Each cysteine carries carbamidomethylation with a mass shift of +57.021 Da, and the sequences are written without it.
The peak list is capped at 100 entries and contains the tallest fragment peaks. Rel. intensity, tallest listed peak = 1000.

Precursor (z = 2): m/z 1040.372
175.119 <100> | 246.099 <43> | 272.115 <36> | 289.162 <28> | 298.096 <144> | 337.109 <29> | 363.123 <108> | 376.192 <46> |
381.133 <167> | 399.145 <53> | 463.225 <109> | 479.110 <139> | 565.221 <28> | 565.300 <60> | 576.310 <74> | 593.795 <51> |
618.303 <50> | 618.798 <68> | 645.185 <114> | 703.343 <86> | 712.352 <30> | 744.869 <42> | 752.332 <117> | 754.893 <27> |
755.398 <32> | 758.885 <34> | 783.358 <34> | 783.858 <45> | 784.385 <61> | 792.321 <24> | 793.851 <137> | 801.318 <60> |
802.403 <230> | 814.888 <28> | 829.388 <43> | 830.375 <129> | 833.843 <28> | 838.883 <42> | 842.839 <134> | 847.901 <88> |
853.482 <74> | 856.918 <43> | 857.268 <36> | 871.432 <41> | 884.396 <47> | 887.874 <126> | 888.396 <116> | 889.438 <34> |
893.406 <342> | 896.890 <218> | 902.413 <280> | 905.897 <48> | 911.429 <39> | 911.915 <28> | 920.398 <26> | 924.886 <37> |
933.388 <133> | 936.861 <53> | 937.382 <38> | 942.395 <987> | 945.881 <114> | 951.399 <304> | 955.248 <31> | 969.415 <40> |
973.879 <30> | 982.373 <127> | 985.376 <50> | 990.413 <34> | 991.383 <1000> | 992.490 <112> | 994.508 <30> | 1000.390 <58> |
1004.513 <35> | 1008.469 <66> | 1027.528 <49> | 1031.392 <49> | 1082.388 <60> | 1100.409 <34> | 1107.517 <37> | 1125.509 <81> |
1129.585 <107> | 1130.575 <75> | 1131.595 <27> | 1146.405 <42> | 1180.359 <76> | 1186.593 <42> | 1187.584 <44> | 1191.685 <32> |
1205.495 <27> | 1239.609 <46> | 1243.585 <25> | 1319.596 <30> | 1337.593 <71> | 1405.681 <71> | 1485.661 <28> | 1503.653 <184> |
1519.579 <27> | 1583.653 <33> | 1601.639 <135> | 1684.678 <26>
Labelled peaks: 175.12 (y1), 289.16 (y2), 376.19 (y3), 463.23 (y4), 576.31 (y5), 802.40 (y7), 969.42 (y8), 1125.51 (y9), 1337.59 (y11), 1601.64 (y13), 801.32 (y13^2+), 298.10 (b2), 479.11 (b3), 955.25 (b7), 784.39 (y7-18), 871.43 (y8-98), 951.40 (y8-18), 1027.53 (y9-98), 1239.61 (y11-98), 1319.60 (y11-18), 1503.65 (y13-98), 752.33 (y13-98^2+), 792.32 (y13-18^2+), 1684.68 (y14-98), 842.84 (y14-98^2+), 381.13 (b3-98), 645.19 (b5-98), 857.27 (b7-98), 1180.36 (b9-98), 991.38 (precursor-98^2+)
Best candidate: HCT[+79.9663]PS[+79.9663]PDRS[+79.9663]PELSSNR
Assignment confidence: very strong
Modifications: phosphorylation on T3, phosphorylation on S5 and phosphorylation on S9; Elemental formula: C73H121N26O37P3S; Intensity explained: 40%; Protein: RNA-binding protein 15 (Rbm15, Q0VBL3); Residues: 666-681; Protein's organism: Mus musculus; Observed mass: 2078.729 Da

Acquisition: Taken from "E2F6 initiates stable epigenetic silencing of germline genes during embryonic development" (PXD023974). Organism of origin: Mus musculus. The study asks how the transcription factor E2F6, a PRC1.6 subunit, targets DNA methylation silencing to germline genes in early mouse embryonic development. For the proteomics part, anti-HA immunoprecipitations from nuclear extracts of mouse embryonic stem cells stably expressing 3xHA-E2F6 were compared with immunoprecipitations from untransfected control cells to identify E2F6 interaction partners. Experimental condition: strain: E14TG2a embryonic stem cells; material: nuclear extract; genotype: control (no tagged E2F6); treatment: anti-HA immunoprecipitation. Acquisition was done on Q Exactive Plus.